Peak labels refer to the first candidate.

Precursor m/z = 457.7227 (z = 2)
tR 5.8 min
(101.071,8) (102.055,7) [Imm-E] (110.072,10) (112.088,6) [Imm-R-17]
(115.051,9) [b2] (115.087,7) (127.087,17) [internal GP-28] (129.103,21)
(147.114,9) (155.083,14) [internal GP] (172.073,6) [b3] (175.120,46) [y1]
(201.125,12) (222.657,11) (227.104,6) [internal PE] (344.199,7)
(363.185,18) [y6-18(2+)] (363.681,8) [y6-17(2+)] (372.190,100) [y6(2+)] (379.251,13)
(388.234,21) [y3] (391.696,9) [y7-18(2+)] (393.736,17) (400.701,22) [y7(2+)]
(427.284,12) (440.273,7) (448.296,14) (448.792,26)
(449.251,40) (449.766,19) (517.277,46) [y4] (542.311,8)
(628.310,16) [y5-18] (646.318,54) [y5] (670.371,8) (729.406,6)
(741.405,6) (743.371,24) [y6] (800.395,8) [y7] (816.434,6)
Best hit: GGGPEENVR 0.99
Chemical formula: C36H59N13O15
Precursor error: +6.0 ppm
Intensity explained: 62%
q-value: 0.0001
Source protein: Anthranilate phosphoribosyltransferase (trpD, A0A8S0WPN4)
Residues: 266-274
Species: Acididesulfobacillus acetoxydans
Precursor neutral mass: 913.431 Da

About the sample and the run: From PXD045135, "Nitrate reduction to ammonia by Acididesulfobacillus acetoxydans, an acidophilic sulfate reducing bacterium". Sample organism: Acididesulfobacillus acetoxydans. Experimental condition: strain: DSM 29876; material: cells; medium: anoxic basal medium with glycerol and yeast extract; time: mid-exponential phase; treatment: sulfate as electron acceptor (20 mM sulfate). The peptides result from digestion with trypsin. Recorded with HCD fragmentation (instrument: Orbitrap Exploris 480).